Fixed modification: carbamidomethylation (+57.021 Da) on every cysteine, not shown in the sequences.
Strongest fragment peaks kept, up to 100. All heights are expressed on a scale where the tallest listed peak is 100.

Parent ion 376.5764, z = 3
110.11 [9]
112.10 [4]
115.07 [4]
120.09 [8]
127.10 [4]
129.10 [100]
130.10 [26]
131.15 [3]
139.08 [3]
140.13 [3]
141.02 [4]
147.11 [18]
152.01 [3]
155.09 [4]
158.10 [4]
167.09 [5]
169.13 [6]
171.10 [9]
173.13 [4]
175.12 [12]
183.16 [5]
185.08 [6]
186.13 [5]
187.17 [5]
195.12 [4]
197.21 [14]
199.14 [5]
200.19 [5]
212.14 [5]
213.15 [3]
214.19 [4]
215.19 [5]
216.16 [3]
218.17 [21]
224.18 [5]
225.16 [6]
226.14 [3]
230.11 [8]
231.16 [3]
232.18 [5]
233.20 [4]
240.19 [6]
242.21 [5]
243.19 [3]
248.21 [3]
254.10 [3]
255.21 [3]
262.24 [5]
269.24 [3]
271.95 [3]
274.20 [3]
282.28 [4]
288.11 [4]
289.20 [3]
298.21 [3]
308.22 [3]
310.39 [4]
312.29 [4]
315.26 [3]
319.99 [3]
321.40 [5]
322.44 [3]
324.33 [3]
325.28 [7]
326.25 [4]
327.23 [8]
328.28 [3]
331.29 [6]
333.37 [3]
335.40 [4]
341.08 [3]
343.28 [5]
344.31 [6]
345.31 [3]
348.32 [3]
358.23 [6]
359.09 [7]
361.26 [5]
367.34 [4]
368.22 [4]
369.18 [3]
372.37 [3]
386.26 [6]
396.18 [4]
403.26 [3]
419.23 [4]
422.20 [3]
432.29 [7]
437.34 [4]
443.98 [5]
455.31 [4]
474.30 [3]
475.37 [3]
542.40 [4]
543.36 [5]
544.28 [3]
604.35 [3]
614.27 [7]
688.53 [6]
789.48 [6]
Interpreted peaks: 129.10 [y1-H2O]; 147.11 [y1]; 218.17 [y2]; 230.11 [y6³⁺]; 242.21 [b2]; 331.29 [y3]; 432.29 [y4]; 688.53 [y6]; 789.48 [y7]
Rank 1: KLPTKQTIAK - very high, 99%
Modifications: none | Molecular formula: C51H94N14O14 | Error: -0.0 ppm | Bond coverage: 7 of 9 | Protein: Heparan sulfate 2-O-sulfotransferase 1 (Hs2st1, Q8R3H7) | Location: 294-303 | Neutral mass: 1126.707 Da

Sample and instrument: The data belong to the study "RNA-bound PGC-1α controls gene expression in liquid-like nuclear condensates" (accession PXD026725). Derived from Mus musculus. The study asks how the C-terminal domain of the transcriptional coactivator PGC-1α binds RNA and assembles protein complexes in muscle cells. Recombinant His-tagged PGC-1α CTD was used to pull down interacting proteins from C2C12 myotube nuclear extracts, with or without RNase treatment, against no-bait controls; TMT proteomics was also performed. The protein sample was treated with trypsin for digestion. Fragment masses are of low resolution, good to about 0.5 m/z.